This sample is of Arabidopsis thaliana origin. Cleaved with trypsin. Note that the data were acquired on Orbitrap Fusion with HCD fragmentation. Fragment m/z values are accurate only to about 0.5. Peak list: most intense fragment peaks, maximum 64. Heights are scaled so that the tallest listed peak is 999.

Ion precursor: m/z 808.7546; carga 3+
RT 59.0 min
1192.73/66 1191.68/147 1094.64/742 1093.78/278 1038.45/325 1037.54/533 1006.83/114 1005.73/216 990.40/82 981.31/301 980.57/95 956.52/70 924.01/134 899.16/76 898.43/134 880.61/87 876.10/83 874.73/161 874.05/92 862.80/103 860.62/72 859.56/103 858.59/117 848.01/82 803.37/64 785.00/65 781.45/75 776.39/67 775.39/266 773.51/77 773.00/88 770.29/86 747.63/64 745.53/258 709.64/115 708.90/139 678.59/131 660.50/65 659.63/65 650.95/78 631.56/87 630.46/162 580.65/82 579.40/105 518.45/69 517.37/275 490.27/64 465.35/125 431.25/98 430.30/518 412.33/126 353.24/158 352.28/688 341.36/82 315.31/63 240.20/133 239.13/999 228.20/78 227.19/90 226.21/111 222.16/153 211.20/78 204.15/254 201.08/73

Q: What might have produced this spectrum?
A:
  THLINVSDKPQWFLDISPEGK (99%)

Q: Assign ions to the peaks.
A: 204.15 [y2]; 211.20 [a2]; 239.13 [b2]; 315.31 [y3-H2O]; 352.28 [b3]; 353.24 [b3 13C]; 412.33 [y4-H2O or b11 3+]; 430.30 [y4]; 431.25 [y4 13C]; 465.35 [b4]; 517.37 [y5]; 518.45 [y5 13C]; 579.40 [b5]; 630.46 [y6]; 631.56 [y6 13C]; 678.59 [b6]; 708.90 [y12 2+]; 745.53 [y7]; 747.63 [b7-H2O]; 773.00 [y13 2+]; 858.59 [y8]; 874.05 [y15 2+]; 880.61 [b8]; 898.43 [b15 2+]; 980.57 [y17 2+]; 1005.73 [y9]; 1006.83 [y9 13C]; 1093.78 [y19 2+]; 1191.68 [y10]; 1192.73 [y10 13C]

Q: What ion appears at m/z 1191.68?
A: mz=1191.68; ion=y10; description=the last 10 residues (WFLDISPEGK), charge 1+

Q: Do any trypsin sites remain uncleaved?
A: No site was missed.

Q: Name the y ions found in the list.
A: y2, y4, y5, y6, y7, y8, y9, y10, y12, y13, y15, y17 and y19.